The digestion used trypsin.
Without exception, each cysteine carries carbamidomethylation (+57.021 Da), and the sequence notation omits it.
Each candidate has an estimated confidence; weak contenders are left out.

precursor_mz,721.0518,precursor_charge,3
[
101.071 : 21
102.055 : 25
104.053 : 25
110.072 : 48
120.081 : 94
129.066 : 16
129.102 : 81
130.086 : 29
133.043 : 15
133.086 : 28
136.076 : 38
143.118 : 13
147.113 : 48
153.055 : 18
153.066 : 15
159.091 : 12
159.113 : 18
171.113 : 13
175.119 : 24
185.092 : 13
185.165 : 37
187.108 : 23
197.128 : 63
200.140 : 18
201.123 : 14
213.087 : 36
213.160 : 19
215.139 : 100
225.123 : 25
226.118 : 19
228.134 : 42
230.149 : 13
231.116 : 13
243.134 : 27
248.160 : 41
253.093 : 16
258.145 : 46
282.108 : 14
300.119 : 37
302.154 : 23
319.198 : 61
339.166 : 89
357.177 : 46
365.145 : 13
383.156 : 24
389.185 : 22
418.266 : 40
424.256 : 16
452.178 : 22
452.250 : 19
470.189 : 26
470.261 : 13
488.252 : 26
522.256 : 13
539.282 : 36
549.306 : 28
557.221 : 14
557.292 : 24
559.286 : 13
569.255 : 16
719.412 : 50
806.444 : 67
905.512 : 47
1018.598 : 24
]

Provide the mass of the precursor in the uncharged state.
Computed: 2160.134 Da. Method: (m/z − 1.00728) × 3.

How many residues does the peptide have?
It contains 21 residues.

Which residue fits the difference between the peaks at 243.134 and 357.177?
The spacing of 114.043 matches asparagine (N), whose residue mass is 114.043.

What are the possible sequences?
EINLSPDSTSVIVSGLMVATK
Reliability: confident
Competing matches: none close

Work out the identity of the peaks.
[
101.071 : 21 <unassigned>
102.055 : 25 <a1>
104.053 : 25 <imm. M>
110.072 : 48 <unassigned>
120.081 : 94 <unassigned>
129.066 : 16 <unassigned>
129.102 : 81 <y1-H2O>
130.086 : 29 <y1-NH3>
133.043 : 15 <unassigned>
133.086 : 28 <unassigned>
136.076 : 38 <unassigned>
143.118 : 13 <int. GL-CO>
147.113 : 48 <y1>
153.055 : 18 <unassigned>
153.066 : 15 <unassigned>
159.091 : 12 <unassigned>
159.113 : 18 <int. SV-CO>
171.113 : 13 <int. GL>
175.119 : 24 <unassigned>
185.092 : 13 <int. SP>
185.165 : 37 <int. VI-CO>
187.108 : 23 <int. SV>
197.128 : 63 <unassigned>
200.140 : 18 <int. IN-CO>
201.123 : 14 <y4-NH3++>
213.087 : 36 <int. PD>
213.160 : 19 <int. VI>
215.139 : 100 <a2>
225.123 : 25 <b2-H2O>
226.118 : 19 <unassigned>
228.134 : 42 <int. IN>
230.149 : 13 <y2-H2O>
231.116 : 13 <int. MV>
243.134 : 27 <b2>
248.160 : 41 <y2>
253.093 : 16 <unassigned>
258.145 : 46 <int. SGL>
282.108 : 14 <int. SPD-H2O>
300.119 : 37 <int. SPD>
302.154 : 23 <int. GLM>
319.198 : 61 <y3>
339.166 : 89 <b3-H2O>
357.177 : 46 <b3>
365.145 : 13 <unassigned>
383.156 : 24 <unassigned>
389.185 : 22 <int. SGLM>
418.266 : 40 <y4>
424.256 : 16 <unassigned>
452.178 : 22 <unassigned>
452.250 : 19 <b4-H2O>
470.189 : 26 <unassigned>
470.261 : 13 <b4>
488.252 : 26 <unassigned>
522.256 : 13 <unassigned>
539.282 : 36 <b5-H2O>
549.306 : 28 <y5>
557.221 : 14 <unassigned>
557.292 : 24 <b5>
559.286 : 13 <unassigned>
569.255 : 16 <unassigned>
719.412 : 50 <y7>
806.444 : 67 <y8>
905.512 : 47 <y9>
1018.598 : 24 <y10>
]